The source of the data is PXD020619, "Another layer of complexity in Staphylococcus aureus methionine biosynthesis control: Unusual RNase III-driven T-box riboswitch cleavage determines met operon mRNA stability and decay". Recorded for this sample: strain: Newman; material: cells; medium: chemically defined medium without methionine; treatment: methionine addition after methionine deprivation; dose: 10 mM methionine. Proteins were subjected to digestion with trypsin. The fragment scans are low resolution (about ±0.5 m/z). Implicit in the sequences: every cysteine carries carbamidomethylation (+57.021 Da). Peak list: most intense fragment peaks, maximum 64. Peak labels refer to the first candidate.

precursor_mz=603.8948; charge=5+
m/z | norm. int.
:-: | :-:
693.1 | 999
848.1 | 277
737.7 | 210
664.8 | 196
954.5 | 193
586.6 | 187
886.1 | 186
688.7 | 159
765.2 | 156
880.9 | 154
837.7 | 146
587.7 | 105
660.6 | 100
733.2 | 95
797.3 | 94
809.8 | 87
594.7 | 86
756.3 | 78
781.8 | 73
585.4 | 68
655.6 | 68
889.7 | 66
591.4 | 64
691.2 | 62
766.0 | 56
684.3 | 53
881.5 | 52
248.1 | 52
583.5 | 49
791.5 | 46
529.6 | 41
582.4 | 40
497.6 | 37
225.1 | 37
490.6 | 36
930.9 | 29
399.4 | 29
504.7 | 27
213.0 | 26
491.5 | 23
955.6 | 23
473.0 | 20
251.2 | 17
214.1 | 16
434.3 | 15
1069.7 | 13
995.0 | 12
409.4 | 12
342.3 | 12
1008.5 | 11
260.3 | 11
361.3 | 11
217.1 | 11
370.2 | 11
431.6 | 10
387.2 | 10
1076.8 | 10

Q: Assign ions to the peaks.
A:
y12++ 737.7
y14++ +SI 837.7
y15++ +S 880.9
y21+++ 848.1
y22+++ +N 886.1
b2 +SC 248.1
b6-NH3 733.2
y20+++ or b20+++ 809.8

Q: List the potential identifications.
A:
1. SCLNDCYDKVSSIYDHLVKEESLIK (confident, 99%)

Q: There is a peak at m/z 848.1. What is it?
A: The signal at m/z 848.1 corresponds to y21+++, namely the last 21 residues (DCYDKVSSIYDHLVKEESLIK), charge 3+.